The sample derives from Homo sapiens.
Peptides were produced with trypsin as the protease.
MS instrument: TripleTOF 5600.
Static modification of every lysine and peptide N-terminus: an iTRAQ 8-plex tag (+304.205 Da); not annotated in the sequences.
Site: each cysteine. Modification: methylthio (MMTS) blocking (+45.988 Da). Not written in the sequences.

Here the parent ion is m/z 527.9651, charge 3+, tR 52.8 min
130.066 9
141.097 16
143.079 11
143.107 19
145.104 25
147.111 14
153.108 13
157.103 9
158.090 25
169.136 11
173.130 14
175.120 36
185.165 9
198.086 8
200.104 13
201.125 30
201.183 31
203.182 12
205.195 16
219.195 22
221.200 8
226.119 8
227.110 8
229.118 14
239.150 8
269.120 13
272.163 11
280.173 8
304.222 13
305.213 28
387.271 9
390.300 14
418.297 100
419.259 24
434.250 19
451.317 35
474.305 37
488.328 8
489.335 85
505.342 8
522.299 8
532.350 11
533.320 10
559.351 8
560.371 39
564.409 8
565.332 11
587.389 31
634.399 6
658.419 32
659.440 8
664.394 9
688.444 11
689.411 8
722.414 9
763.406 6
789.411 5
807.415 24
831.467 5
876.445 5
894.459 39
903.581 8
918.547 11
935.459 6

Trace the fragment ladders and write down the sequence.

Charge 3+ and m/z 527.9651 put the neutral mass of the precursor at 1580.873 Da.

y ladder (C-terminus first), start = water + proton (19.018):
y1 175.120: +156.102 = R
y3 387.271: +212.151 = possibly L/I + V
y4 474.305: +87.034 = S
y5 587.389: +113.084 = L/I
y6 658.419: +71.030 = A
y7 807.415: +148.996 = C(+45.99)
y8 894.459: +87.044 = S
Going from the last y ion to the whole peptide (MH+): 687.42 = a gap, not read here

The b ladder begins at 1.007 (a proton) and is read from the N-terminus:
b1 418.297: +417.290 = L/I with the terminal +304.21
b2 489.335: +71.038 = A
b3 560.371: +71.036 = A

Between the cleavages of b 560.371 and y 894.459, by the precursor mass: 128.06 = Q

Putting the steps together: LAAQSCALS[212.151 Da]R. This is not a full sequence. L stands for leucine or isoleucine, which have the same mass.

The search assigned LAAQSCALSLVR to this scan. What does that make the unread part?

212.151 = LV (calculated 212.152)
The peptide's calculated mass is 1580.869 Da.

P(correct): 99%
Fragment ions:
y1	175.120
y3	387.271
y4	474.305
y5	587.389
y6	658.419
y7	807.415
y8	894.459
b1	418.297
b2	489.335
b3	560.371
y1-NH3	158.090
y7-H2O	789.411
y8-H2O	876.445
a1	390.300
internal-LS-CO	173.130
internal-AQ	200.104
internal-LS	201.125
internal-ALS	272.163
intact tag	305.213